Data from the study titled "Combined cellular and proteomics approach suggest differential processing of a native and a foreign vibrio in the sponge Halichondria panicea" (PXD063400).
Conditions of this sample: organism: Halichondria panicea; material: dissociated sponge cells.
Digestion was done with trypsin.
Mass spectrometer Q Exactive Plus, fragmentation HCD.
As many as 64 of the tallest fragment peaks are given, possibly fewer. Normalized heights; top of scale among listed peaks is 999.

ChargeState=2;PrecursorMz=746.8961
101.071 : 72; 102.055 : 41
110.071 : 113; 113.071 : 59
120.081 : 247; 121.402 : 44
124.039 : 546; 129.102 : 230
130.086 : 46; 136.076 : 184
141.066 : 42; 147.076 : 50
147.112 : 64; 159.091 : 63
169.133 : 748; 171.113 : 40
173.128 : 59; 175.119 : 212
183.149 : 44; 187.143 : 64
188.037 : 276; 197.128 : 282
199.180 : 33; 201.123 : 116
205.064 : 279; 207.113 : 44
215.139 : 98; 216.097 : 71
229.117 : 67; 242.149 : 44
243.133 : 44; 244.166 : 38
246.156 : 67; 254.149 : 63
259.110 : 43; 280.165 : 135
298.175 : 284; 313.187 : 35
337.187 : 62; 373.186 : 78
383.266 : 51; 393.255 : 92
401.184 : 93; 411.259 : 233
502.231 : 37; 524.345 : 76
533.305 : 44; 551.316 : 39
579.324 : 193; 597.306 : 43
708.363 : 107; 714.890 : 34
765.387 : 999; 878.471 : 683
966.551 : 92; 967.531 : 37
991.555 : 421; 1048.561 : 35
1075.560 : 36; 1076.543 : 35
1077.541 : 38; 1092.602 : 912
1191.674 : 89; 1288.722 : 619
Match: SAAGNTILGREEFK
Probability: 85%
Also possible: SAAGNTILGEREFK 5%
Calculated mass: 1491.7682 Da; Neutral mass: 1491.778 Da
Peak assignments (top candidate):
101.071 : 72 ?; 102.055 : 41 immonium E
110.071 : 113 ?; 113.071 : 59 ?
120.081 : 247 immonium F; 121.402 : 44 ?
124.039 : 546 ?; 129.102 : 230 y1-H2O
130.086 : 46 y1-NH3; 136.076 : 184 ?
141.066 : 42 b2-H2O; 147.076 : 50 ?
147.112 : 64 y1; 159.091 : 63 ?
169.133 : 748 ?; 171.113 : 40 ?
173.128 : 59 ?; 175.119 : 212 ?
183.149 : 44 ?; 187.143 : 64 ?
188.037 : 276 ?; 197.128 : 282 ?
199.180 : 33 ?; 201.123 : 116 ?
205.064 : 279 ?; 207.113 : 44 ?
215.139 : 98 ?; 216.097 : 71 ?
229.117 : 67 ?; 242.149 : 44 ?
243.133 : 44 ?; 244.166 : 38 ?
246.156 : 67 ?; 254.149 : 63 ?
259.110 : 43 ?; 280.165 : 135 ?
298.175 : 284 ?; 313.187 : 35 ?
337.187 : 62 ?; 373.186 : 78 ?
383.266 : 51 ?; 393.255 : 92 ?
401.184 : 93 ?; 411.259 : 233 ?
502.231 : 37 ?; 524.345 : 76 ?
533.305 : 44 ?; 551.316 : 39 ?
579.324 : 193 ?; 597.306 : 43 ?
708.363 : 107 y5; 714.890 : 34 ?
765.387 : 999 y6; 878.471 : 683 y7
966.551 : 92 ?; 967.531 : 37 ?
991.555 : 421 y8; 1048.561 : 35 ?
1075.560 : 36 ?; 1076.543 : 35 ?
1077.541 : 38 ?; 1092.602 : 912 y9
1191.674 : 89 ?; 1288.722 : 619 ?